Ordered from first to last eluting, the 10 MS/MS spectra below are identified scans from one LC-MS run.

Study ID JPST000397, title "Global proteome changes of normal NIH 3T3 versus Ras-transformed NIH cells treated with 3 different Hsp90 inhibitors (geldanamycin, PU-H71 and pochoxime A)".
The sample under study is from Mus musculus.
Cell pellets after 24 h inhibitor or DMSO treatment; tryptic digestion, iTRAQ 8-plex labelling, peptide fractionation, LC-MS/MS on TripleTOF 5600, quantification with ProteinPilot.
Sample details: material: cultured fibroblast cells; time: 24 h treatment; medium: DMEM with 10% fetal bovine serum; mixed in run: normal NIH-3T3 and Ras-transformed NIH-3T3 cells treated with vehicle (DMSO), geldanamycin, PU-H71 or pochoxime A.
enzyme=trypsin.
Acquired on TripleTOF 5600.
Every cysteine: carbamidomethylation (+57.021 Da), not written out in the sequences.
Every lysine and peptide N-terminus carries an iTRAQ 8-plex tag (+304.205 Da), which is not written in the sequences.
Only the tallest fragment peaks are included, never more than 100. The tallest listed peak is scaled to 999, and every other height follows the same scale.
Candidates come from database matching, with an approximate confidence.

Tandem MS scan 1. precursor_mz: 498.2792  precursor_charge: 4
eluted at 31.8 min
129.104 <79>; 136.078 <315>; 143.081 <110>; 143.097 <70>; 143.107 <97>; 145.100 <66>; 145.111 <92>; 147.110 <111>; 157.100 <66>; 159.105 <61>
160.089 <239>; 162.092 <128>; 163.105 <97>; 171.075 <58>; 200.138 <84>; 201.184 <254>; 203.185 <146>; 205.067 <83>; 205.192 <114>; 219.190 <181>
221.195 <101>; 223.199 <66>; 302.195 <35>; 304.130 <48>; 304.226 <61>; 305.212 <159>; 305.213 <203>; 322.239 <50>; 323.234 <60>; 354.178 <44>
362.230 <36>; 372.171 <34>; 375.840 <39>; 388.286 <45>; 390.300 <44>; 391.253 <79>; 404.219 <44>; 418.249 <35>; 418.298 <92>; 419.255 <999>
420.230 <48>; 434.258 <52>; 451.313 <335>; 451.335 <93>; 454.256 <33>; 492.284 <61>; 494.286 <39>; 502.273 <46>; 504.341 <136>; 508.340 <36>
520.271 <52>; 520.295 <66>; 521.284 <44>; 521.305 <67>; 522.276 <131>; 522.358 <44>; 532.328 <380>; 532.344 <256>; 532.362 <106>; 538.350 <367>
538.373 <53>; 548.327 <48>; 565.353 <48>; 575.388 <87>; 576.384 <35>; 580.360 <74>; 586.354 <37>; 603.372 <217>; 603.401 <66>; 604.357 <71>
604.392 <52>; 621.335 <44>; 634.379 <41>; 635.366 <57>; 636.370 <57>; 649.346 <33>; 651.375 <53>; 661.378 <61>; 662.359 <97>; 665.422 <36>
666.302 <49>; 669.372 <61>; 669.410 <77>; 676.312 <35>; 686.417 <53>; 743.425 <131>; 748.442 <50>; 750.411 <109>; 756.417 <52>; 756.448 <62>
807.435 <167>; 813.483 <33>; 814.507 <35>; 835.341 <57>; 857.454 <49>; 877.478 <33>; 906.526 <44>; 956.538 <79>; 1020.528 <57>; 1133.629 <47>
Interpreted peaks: b1 = 419.255; y2 = 538.350; y1 = 451.313; b2 = 532.344; b3 = 603.372; b5 = 807.435; cleaved tag = 305.212; a2 = 504.341; b4 = 750.411; a3 = 575.388; a1 = 391.253; b7 = 1020.528; y3-H2O = 651.375; b4-CH4SO = 686.417; y4 = 756.417; y5 = 857.454; internal-M[Oxidation]GV = 304.130; y5-H2O++ = 420.230; b8 = 1133.629; b3-NH3 = 586.354
Possible peptides: {"NLAM[Oxidation]GVNLTSMSK": "99%"}
PTMs: oxidation on M4
Formula: C70[13C]14H148N22[15N]2O26S2

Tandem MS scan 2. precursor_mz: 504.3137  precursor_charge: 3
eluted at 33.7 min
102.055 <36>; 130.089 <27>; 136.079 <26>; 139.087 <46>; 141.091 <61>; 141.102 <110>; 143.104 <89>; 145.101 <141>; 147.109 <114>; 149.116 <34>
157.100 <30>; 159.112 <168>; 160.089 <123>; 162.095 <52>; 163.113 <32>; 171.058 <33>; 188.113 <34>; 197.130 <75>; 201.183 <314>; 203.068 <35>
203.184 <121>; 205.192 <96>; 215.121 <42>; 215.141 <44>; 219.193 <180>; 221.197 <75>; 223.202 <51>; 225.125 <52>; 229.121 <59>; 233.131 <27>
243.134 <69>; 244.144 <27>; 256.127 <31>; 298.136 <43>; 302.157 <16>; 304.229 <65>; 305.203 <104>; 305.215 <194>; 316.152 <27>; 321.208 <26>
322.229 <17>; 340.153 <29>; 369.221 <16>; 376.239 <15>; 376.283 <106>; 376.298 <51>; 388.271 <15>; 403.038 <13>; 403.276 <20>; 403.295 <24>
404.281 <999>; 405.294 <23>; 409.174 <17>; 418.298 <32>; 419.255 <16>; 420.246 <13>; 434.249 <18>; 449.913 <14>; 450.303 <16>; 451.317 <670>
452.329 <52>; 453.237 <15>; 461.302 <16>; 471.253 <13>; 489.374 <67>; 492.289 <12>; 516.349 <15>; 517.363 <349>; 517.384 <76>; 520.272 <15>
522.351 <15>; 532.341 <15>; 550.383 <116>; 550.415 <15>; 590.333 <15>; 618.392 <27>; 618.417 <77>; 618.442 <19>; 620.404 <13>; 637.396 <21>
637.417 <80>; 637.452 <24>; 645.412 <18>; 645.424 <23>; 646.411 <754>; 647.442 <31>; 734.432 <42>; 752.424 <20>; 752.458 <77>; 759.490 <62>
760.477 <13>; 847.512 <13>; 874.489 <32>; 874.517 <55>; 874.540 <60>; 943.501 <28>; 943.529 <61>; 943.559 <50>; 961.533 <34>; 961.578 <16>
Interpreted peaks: b1 = 404.281; b3 = 646.411; y1 = 451.317; b2 = 517.363; y2 = 550.383; a1 = 376.283; y3 = 637.417; a3 = 618.417; internal-LE = 243.134; a2 = 489.374; b4 = 759.490; b6-H2O = 943.529; b5 = 874.517; y4-H2O = 734.432; Imm-E = 102.055; y5-H2O = 847.512
Possible peptides: {"VLELDSVK": "99%"}
PTMs: only the fixed ones
Formula: C54[13C]14H119N15[15N]2O20

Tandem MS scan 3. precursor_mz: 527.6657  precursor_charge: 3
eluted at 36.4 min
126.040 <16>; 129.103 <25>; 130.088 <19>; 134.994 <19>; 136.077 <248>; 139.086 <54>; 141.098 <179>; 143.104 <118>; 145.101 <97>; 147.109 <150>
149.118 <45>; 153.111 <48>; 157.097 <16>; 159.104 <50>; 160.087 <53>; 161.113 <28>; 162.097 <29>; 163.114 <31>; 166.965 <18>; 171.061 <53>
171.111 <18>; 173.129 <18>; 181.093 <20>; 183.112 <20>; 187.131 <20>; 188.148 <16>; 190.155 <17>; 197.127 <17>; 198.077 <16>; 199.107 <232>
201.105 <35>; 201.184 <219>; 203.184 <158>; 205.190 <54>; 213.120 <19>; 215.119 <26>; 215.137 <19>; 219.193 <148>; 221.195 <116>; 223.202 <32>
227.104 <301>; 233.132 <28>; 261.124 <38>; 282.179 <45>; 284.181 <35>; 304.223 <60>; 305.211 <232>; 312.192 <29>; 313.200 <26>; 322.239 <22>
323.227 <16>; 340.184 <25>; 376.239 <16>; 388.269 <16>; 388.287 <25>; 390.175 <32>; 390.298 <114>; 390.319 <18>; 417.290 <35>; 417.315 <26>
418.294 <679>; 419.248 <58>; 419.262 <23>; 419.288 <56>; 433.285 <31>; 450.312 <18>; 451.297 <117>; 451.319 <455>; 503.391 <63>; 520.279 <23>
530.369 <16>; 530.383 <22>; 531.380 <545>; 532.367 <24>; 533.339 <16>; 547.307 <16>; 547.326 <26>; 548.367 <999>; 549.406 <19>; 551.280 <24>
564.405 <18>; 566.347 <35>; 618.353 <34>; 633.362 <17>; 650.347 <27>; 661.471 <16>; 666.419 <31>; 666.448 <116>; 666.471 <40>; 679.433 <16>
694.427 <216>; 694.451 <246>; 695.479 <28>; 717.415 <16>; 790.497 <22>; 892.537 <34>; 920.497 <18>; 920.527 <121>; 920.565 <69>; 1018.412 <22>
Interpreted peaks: y2 = 548.367; b1 = 418.294; b2 = 531.380; y1 = 451.319; internal-PE = 227.104; Imm-Y = 136.077; b3 = 694.451; cleaved tag = 305.211; internal-PE-CO = 199.107; b5 = 920.527; a3 = 666.448; a1 = 390.298; a2 = 503.391; internal-YP = 261.124; a5 = 892.537; internal-PEI = 340.184; y4 = 790.497
Possible peptides: {"ILYPEIPK": "99%"}
PTMs: only the fixed ones
Formula: C62[13C]14H125N15[15N]2O18

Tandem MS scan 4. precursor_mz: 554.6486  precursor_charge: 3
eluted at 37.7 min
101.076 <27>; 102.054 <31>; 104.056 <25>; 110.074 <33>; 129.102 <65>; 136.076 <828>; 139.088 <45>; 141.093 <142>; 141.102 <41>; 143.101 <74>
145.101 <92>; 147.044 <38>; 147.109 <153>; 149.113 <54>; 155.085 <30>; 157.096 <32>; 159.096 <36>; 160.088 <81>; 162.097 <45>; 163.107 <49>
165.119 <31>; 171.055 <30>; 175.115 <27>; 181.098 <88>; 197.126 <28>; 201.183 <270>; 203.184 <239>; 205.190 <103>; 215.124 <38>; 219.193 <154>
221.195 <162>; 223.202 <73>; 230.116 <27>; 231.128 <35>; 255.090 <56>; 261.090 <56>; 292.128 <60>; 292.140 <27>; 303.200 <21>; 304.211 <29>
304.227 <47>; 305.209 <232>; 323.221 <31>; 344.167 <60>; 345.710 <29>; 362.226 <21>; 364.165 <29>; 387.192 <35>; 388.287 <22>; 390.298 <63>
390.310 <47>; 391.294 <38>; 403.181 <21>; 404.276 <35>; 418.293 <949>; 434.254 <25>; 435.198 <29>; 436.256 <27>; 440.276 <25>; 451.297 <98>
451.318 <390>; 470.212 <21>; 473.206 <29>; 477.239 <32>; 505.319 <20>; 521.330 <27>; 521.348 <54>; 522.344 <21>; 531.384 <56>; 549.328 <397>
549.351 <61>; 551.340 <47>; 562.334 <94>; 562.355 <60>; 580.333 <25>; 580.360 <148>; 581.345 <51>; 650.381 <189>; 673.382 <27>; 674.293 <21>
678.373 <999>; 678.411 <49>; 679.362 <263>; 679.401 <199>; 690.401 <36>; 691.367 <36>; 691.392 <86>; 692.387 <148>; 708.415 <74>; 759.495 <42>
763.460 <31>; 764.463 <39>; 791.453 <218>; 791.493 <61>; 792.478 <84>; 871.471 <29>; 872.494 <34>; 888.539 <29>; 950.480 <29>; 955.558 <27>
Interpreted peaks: b3 = 678.373; b1 = 418.293; Imm-Y = 136.076; b2 = 549.328; y1 = 451.318; cleaved tag = 305.209; b4 = 791.453; a3 = 650.381; y2 = 580.360; y3-NH3 = 691.392; y3 = 708.415; a1 = 390.298; internal-YQ = 292.128; y2-H2O = 562.355; internal-ME = 261.090; a2 = 521.348; y3-H2O = 690.401; a4 = 763.460; Imm-E = 102.054; y3-H2O++ = 345.710; y4 = 871.471
Possible peptides: {"LMEIYQEK": "99%"}
PTMs: only the fixed ones
Formula: C61[13C]14H124N16[15N]2O21S

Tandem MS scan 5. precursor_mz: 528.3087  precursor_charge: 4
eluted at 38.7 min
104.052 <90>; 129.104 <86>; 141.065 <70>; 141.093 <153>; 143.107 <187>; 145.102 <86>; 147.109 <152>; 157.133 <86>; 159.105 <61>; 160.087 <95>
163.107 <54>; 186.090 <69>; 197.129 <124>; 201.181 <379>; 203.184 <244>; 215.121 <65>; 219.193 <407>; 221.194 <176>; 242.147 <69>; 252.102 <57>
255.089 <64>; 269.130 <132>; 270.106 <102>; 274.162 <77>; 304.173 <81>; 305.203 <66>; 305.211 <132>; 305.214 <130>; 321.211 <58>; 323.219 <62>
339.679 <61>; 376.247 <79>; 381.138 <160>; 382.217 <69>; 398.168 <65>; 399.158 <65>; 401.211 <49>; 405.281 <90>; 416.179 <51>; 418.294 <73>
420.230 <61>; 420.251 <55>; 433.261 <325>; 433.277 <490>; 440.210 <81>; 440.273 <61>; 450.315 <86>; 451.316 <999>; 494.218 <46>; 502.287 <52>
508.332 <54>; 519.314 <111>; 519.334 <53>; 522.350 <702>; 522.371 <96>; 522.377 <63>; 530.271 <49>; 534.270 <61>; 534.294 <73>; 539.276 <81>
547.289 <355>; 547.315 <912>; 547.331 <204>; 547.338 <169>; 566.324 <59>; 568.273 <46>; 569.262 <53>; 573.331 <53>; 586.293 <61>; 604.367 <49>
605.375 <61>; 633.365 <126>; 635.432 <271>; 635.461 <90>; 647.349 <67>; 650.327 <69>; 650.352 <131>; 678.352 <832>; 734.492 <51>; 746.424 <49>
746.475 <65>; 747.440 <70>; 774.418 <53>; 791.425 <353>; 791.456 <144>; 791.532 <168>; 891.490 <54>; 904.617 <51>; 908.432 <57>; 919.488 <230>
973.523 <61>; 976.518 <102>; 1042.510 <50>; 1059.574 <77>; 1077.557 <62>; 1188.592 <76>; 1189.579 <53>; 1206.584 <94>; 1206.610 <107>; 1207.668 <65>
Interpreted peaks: y1 = 451.316; b2 = 547.315; b3 = 678.352; y2 = 522.350; b1 = 433.277; b4 = 791.425; y3 = 635.432; b5 = 919.488; y5 = 791.532; cleaved tag = 305.211; a3 = 650.352; a2 = 519.314; b8 = 1206.610; b6 = 976.518; Imm-M = 104.052; a1 = 405.281; b7-H2O = 1059.574; b8-H2O = 1188.592; internal-LQ = 242.147; b7 = 1077.557; y7-H2O++ = 508.332; b4-NH3 = 774.418; b8-NH3 = 1189.579; y6 = 904.617; internal-QGTE = 416.179
Possible peptides: {"QNMLQGTEIGVLAK": "99%"}
PTMs: only the fixed ones
Formula: C78[13C]14H160N24[15N]2O27S

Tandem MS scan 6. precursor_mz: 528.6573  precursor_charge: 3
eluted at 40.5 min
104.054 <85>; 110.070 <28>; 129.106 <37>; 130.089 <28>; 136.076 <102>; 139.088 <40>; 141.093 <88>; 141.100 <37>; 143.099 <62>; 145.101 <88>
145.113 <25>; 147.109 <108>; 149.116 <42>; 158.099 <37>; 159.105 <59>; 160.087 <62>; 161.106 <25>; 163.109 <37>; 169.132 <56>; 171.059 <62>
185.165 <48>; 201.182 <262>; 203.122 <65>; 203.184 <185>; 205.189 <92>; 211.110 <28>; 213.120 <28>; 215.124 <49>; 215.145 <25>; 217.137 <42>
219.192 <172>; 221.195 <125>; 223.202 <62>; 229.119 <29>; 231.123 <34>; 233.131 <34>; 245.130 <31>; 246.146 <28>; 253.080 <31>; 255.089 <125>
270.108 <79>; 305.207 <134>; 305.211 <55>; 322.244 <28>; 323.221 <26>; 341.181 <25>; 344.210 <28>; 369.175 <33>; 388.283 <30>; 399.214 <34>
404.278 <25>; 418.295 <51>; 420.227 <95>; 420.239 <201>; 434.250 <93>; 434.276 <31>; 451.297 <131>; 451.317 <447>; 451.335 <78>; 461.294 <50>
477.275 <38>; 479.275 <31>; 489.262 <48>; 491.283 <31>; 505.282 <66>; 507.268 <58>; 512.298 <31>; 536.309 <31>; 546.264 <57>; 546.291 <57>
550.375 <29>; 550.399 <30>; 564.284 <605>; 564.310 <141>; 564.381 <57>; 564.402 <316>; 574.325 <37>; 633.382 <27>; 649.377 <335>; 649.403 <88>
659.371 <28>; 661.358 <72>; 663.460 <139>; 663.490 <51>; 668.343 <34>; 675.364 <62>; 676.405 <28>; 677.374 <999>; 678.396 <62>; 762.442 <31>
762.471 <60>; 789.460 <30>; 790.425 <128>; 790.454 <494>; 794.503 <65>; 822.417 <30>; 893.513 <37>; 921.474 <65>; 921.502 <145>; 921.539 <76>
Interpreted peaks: b4 = 677.374; b3 = 564.284; b5 = 790.454; y1 = 451.317; a4 = 649.377; y2 = 564.402; b1 = 420.239; b6 = 921.502; y3 = 663.460; Imm-M = 104.054; y4 = 794.503; b2 = 507.268; b3-H2O = 546.291; cleaved tag = 305.211; b2-H2O = 489.262; internal-LM-CO = 217.137; internal-LM = 245.130; a2 = 479.275; a3 = 536.309; b4-H2O = 659.371
Possible peptides: {"DSGILMVLK": "99%"}
PTMs: only the fixed ones
Formula: C57[13C]14H126N16[15N]2O19S

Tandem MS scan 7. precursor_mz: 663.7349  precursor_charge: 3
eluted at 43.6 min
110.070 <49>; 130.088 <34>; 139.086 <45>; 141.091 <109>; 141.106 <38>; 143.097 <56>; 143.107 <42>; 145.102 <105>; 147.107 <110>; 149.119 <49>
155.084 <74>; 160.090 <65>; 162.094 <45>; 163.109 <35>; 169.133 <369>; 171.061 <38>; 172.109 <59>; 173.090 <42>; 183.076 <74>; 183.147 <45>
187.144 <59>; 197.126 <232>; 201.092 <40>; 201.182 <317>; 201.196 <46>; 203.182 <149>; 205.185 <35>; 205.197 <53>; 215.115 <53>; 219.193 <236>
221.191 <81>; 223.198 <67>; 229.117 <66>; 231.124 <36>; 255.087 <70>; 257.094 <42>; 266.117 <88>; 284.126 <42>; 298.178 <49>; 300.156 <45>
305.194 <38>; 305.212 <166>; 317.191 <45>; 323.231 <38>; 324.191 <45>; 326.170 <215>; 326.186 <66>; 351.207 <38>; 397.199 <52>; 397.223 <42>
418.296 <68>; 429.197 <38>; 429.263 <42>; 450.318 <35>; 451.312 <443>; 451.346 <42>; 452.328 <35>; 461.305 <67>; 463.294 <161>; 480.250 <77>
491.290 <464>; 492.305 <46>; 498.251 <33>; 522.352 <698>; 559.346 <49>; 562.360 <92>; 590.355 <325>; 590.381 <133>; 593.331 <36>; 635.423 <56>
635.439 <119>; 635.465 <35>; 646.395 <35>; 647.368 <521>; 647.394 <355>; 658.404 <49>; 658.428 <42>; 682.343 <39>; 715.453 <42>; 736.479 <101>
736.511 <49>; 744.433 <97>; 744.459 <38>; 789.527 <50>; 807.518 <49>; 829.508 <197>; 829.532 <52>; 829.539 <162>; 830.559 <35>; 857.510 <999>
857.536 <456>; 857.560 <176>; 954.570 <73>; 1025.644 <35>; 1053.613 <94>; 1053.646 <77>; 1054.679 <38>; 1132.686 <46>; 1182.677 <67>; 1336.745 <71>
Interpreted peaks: b5 = 857.510; y2 = 522.352; b1 = 491.290; y1 = 451.312; b3 = 647.394; b2 = 590.355; internal-PVE = 326.170; cleaved tag = 305.212; a1 = 463.294; y3 = 635.439; y4 = 736.479; b4 = 744.433; a2 = 562.360; b7 = 1053.646; b6 = 954.570; b10-H2O = 1336.745; b8 = 1182.677; y5-H2O = 789.527; y5 = 807.518; y8 = 1132.686; internal-VEA = 300.156; a7 = 1025.644; internal-PVEAT = 498.251
Possible peptides: {"WVGPLPVEATLAK": "99%"}
PTMs: only the fixed ones
Formula: C80[13C]14H153N21[15N]2O23

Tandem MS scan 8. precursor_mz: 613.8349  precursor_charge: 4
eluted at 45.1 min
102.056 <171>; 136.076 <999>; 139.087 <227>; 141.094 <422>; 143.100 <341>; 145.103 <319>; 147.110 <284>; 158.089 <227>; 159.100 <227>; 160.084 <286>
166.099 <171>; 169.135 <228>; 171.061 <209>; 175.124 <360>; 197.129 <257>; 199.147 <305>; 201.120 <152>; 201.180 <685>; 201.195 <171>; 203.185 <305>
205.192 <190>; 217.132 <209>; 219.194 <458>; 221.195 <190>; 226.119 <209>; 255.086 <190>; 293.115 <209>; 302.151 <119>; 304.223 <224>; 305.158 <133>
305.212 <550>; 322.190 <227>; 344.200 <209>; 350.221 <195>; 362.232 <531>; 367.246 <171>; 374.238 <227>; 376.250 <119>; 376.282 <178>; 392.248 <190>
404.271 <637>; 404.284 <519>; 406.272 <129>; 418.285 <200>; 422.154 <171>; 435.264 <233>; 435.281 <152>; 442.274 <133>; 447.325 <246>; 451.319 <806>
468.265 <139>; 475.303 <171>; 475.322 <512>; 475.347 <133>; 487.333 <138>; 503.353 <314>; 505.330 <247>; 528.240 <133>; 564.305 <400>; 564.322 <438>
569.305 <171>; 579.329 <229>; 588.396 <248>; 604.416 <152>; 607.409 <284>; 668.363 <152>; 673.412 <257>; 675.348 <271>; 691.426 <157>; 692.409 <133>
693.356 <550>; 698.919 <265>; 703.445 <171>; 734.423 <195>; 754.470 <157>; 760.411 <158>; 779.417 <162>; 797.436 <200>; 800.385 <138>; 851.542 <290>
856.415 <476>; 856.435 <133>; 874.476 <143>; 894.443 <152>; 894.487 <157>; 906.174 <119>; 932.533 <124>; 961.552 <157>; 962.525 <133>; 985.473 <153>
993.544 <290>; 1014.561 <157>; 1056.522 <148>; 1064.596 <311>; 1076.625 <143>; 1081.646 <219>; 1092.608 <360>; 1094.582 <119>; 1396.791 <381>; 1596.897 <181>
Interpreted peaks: Imm-Y = 136.076; cleaved tag = 305.212; y5 = 693.356; b1 = 404.284; y6 = 856.415; y4 = 564.322; b10 = 1396.791; b2 = 503.353; y5-H2O = 675.348; b10++ = 698.919; y3 = 435.264; internal-PIRPD = 579.329; y2 = 322.190; b7 = 1081.646; b11++ = 734.423; b12 = 1596.897; a1 = 376.282; Imm-E = 102.056; internal-PIR = 367.246; internal-EYE = 422.154; b6-NH3++ = 475.303; y7 = 985.473; internal-PIRPDL = 692.409; y2-NH3 = 305.158; a2 = 475.347
Possible peptides: {"VVPIRPDLSDAEYEELFR": "99%"}
PTMs: only the fixed ones
Formula: C104[13C]7H174N27[15N]O34

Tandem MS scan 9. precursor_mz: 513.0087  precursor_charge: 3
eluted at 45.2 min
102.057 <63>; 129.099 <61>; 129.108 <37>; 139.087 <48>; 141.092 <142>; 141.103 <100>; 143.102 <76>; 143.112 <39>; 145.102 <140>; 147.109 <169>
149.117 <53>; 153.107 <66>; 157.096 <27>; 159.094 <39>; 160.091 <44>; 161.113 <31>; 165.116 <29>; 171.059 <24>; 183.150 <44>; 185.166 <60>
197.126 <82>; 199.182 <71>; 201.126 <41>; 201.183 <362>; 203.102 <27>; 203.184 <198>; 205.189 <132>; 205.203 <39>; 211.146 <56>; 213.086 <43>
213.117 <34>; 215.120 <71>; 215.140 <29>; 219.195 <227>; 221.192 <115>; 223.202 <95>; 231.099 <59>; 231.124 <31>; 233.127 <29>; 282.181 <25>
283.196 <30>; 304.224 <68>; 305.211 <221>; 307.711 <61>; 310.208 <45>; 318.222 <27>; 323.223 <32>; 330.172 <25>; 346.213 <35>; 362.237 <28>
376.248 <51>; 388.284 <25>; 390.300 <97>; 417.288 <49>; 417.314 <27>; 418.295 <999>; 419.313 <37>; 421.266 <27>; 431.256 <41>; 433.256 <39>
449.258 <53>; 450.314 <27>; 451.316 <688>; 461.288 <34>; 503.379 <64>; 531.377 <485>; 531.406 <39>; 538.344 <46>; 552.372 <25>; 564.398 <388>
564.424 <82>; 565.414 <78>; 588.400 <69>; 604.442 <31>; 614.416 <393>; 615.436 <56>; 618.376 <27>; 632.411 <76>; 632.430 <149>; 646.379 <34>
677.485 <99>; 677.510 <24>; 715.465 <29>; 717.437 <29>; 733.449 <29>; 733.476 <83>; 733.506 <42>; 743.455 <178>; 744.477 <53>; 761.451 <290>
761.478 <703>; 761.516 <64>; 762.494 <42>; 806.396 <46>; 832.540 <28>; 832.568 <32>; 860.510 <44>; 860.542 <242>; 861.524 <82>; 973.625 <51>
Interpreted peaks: b1 = 418.295; b4 = 761.478; y1 = 451.316; b2 = 531.377; b3-H2O = 614.416; y2 = 564.398; b5 = 860.542; cleaved tag = 305.211; b4-H2O = 743.455; b3 = 632.430; y3 = 677.485; a1 = 390.300; a4 = 733.476; a2 = 503.379; internal-TE = 231.099; b6 = 973.625; internal-TE-H2O = 213.086; a3 = 604.442; internal-LT = 215.140; a5 = 832.540; internal-TE-CO = 203.102
Possible peptides: {"LLTEVILK": "99%"}
PTMs: only the fixed ones
Formula: C58[13C]14H129N15[15N]2O18

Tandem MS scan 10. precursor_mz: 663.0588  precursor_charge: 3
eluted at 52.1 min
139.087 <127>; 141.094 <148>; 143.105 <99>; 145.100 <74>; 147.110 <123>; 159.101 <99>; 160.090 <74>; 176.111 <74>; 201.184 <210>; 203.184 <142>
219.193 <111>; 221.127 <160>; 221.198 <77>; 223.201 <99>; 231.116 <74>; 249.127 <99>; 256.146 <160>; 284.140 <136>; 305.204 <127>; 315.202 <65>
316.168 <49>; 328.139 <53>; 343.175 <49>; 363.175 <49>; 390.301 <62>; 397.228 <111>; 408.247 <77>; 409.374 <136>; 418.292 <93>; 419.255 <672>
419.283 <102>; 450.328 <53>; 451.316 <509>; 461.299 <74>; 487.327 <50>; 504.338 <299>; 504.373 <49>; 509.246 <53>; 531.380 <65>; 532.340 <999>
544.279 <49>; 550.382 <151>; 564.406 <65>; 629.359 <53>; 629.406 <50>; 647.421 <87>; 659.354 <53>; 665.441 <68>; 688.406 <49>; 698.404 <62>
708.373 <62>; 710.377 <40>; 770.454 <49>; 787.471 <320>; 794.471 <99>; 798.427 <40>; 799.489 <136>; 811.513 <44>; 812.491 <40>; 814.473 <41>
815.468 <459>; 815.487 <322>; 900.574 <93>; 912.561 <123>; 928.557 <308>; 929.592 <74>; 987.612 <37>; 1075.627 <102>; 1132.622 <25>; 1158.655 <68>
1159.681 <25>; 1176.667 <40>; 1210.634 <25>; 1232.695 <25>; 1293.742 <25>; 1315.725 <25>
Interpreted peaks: b2 = 532.340; b1 = 419.255; y1 = 451.316; b4 = 815.468; b5 = 928.557; a2 = 504.338; internal-PW-CO = 256.146; y2 = 550.382; internal-PW = 284.140; y5 = 912.561; b6 = 1075.627; y4-NH3 = 794.471; b7-H2O = 1158.655; y4 = 811.513; b7 = 1176.667
Possible peptides: {"NLPWLFTFNVK": "99%"}
PTMs: only the fixed ones
Formula: C83[13C]14H147N21[15N]2O21